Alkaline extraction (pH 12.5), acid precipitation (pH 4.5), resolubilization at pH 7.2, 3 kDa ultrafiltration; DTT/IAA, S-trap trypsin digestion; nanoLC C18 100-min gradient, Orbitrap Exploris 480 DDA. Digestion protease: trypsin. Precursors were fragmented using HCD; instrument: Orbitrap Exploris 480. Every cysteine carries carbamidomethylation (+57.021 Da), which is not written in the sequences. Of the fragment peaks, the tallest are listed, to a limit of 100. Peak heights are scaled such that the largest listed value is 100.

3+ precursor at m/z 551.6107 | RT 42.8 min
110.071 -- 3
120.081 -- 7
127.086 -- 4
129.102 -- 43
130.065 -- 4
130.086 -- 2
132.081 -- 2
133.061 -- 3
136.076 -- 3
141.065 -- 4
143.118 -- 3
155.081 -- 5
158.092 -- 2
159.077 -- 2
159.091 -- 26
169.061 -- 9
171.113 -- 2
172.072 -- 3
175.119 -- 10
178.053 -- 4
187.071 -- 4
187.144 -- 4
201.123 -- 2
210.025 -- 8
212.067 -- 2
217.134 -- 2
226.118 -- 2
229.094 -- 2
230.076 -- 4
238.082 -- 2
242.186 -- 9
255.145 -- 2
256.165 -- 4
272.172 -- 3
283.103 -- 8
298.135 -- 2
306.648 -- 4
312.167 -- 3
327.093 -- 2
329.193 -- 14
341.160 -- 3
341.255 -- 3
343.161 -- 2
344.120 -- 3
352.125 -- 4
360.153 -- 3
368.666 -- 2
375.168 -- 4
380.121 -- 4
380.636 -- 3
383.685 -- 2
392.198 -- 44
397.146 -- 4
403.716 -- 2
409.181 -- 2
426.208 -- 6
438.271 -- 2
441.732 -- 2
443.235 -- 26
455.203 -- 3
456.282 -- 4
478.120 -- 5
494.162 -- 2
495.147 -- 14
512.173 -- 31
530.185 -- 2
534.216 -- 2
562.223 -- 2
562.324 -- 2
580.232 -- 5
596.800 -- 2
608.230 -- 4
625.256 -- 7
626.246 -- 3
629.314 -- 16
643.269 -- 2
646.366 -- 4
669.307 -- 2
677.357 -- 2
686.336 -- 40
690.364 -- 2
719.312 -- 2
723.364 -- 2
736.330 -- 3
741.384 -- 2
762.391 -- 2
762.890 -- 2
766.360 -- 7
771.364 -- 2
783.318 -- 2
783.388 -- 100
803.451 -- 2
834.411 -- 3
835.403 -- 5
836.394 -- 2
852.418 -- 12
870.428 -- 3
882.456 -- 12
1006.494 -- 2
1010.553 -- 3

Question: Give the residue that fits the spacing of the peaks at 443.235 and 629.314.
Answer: The difference is 186.079, which corresponds to tryptophan (W), residue mass 186.079.

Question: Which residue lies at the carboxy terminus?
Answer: Arginine, R.

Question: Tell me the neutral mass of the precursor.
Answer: Using (m/z − 1.00728) × 3, the mass is 1651.810 Da.

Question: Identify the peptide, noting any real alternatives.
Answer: EGNNDLKVPGWNGPR
Estimated probability: 99%

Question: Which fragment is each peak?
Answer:
127.086  internal PG-CO
155.081  internal PG
158.092  y1-NH3
159.077  a2
159.091  imm. W
169.061  b2-H2O
172.072  internal GN
175.119  y1
187.071  b2
229.094  internal NN
230.076  internal ND
242.186  internal LK
255.145  y2-NH3
272.172  y2
283.103  b3-H2O
306.648  y5-NH3^2+
312.167  y3-NH3
329.193  y3
341.160  internal PGW
341.255  internal LKV
343.161  internal NDL
344.120  internal NND
383.685  y7-NH3^2+
392.198  y7^2+
397.146  b4-H2O
426.208  y4-NH3
441.732  y8^2+
443.235  y4
455.203  internal PGWN
456.282  internal DLKV
512.173  b5-H2O
530.185  b5
562.324  y10^2+
625.256  b6-H2O
626.246  b6-NH3
629.314  y5
643.269  b6
669.307  y6-NH3
686.336  y6
762.391  y14^2+
762.890  y14^2+ M+1
766.360  y7-NH3
771.364  b7
783.388  y7
852.418  b8-H2O
870.428  b8
882.456  y8
1006.494  b10-H2O
1010.553  y9